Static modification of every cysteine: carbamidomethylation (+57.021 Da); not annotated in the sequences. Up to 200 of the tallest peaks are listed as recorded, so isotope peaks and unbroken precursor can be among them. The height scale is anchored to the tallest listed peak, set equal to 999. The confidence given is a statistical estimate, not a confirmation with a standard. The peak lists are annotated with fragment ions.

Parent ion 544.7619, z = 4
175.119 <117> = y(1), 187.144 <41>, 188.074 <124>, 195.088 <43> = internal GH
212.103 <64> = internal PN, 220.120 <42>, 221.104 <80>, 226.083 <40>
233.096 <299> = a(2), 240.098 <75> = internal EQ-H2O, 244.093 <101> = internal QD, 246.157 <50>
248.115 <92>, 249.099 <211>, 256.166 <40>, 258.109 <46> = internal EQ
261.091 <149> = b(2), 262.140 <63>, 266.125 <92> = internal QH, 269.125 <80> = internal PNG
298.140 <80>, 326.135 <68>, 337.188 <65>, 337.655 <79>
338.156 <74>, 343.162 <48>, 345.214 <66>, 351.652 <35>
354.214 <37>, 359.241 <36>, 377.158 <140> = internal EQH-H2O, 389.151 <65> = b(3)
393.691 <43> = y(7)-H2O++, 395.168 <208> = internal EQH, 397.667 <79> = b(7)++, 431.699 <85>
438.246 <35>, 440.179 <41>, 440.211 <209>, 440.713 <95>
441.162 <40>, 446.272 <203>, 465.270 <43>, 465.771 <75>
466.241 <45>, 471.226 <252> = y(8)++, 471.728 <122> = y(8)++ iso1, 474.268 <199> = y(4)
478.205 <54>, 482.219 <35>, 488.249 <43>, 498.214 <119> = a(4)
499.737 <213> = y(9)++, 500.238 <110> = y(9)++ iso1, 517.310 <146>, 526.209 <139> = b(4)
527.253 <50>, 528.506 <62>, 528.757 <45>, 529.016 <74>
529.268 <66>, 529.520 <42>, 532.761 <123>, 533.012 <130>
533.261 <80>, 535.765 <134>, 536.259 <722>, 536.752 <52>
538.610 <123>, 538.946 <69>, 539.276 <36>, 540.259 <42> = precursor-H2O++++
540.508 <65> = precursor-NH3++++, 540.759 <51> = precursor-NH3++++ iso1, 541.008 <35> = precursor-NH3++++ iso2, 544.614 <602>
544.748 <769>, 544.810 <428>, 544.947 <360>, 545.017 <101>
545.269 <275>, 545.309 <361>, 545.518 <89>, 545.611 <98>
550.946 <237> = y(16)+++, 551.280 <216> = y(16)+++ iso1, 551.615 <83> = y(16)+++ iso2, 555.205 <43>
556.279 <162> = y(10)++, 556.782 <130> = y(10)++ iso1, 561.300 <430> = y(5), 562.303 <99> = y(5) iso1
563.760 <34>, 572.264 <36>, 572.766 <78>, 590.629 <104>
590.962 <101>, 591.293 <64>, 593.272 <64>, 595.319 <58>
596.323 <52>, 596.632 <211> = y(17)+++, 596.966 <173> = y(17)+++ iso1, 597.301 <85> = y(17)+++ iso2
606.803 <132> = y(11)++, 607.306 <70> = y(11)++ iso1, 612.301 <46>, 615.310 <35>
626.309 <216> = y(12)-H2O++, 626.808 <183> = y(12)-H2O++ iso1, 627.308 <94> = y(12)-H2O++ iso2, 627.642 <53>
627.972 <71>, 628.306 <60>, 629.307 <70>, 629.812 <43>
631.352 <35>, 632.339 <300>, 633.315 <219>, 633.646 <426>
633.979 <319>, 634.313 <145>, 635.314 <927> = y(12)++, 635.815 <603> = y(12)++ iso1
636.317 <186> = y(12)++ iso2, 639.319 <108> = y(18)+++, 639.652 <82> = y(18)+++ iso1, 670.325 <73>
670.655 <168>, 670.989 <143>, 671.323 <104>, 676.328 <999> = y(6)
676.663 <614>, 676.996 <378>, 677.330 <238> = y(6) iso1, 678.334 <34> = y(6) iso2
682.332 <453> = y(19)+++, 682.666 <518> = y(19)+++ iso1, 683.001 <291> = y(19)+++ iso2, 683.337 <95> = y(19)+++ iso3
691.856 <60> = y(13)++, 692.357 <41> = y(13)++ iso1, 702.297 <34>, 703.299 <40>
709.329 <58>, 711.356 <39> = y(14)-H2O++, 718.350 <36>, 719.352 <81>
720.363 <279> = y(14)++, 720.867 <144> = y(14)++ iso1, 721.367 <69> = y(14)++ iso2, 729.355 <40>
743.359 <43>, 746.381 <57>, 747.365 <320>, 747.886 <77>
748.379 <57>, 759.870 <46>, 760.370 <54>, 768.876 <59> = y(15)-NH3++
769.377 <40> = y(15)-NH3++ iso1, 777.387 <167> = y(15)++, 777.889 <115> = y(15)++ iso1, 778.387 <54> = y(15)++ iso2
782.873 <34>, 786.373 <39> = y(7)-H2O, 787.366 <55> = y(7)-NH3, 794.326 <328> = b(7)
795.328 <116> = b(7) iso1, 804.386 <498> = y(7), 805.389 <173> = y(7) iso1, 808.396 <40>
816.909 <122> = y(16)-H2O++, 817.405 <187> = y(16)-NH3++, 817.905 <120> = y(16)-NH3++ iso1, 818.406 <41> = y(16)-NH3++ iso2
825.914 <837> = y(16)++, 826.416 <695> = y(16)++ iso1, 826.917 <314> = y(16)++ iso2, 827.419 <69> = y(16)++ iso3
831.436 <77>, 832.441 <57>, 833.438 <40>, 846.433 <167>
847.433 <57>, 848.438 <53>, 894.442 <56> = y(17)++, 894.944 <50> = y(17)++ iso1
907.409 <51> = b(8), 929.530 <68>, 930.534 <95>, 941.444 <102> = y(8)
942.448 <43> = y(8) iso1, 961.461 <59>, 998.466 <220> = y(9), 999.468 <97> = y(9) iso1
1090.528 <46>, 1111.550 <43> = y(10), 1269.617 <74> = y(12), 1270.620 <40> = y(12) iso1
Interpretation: MEQHPNGIGTLGHQDSPTTR
Assignment confidence: almost certain
Chemical formula: C89H142N30O32S
Calculated mass: 2175.0127 Da
Precursor error: +2.7 ppm
Explained intensity: 54%
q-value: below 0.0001
Protein match: tRNA (uracil-5-)-methyltransferase homolog A (Trmt2a, G3HEQ2)
Protein positions: 590-609
Precursor neutral mass: 2175.018 Da

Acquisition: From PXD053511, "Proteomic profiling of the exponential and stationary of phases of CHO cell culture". The origin of the sample is Cricetulus griseus. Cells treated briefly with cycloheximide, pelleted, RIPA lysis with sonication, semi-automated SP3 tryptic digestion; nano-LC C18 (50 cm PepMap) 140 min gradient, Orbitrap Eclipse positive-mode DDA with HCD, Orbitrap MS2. The sample: strain: CHO-K1GS (non-antibody producing); material: cell pellet; medium: CD FortiCHO with 4 mM L-glutamine; treatment: cycloheximide before harvest; dose: 100 µg/ml for 5 min; time: 96 h (exponential phase). Proteins were subjected to digestion with trypsin. Spectra were recorded on Orbitrap Eclipse using HCD fragmentation.